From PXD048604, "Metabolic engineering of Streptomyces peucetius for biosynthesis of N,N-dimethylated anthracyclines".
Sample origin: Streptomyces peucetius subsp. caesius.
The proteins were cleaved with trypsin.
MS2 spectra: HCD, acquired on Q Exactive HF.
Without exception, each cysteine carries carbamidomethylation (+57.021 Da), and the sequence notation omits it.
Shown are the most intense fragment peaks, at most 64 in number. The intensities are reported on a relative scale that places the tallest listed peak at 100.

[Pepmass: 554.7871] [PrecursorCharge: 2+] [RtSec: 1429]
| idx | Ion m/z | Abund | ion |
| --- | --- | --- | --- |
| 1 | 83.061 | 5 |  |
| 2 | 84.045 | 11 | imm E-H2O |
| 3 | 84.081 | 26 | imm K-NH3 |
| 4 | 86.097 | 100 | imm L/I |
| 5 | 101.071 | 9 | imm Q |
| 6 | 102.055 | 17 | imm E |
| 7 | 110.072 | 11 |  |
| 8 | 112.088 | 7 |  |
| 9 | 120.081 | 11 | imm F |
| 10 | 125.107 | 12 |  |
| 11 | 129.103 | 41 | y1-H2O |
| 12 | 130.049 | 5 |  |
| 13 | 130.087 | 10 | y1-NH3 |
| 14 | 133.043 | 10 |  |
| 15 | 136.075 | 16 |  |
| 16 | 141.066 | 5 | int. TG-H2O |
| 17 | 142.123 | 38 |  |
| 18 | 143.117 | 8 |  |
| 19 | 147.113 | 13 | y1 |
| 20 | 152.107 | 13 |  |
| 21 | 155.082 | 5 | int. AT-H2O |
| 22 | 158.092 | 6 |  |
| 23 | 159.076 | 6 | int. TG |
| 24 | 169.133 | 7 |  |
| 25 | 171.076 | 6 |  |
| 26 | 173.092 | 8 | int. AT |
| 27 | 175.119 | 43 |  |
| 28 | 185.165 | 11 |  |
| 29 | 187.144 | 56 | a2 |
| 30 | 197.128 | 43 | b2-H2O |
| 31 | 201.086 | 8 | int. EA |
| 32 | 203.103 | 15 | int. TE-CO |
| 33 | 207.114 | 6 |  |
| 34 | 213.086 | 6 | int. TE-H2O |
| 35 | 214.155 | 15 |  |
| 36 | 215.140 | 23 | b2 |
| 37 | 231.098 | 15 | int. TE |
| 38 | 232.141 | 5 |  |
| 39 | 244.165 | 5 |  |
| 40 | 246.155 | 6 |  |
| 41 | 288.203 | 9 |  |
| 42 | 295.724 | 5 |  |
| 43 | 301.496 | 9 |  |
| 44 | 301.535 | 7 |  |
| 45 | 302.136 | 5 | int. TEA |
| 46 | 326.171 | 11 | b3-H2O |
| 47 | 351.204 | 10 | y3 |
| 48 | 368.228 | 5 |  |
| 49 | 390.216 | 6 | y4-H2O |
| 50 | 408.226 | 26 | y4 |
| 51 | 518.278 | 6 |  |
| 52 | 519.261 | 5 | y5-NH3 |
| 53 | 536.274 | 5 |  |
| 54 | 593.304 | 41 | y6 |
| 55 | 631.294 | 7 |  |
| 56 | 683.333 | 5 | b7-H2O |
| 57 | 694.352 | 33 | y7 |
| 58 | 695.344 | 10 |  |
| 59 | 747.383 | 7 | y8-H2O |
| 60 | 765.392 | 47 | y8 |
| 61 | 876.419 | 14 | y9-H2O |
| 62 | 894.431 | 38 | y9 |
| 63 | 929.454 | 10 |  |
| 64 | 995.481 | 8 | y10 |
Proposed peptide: LTEATGQGGFK
Confidence in the match: 99%
Molecular formula: C48H77N13O17
Precursor mass error: +3.3 ppm
Intensity explained: 69%
Observed mass: 1107.560 Da
Residues whose order the peaks leave open: G6-Q7, G9-F10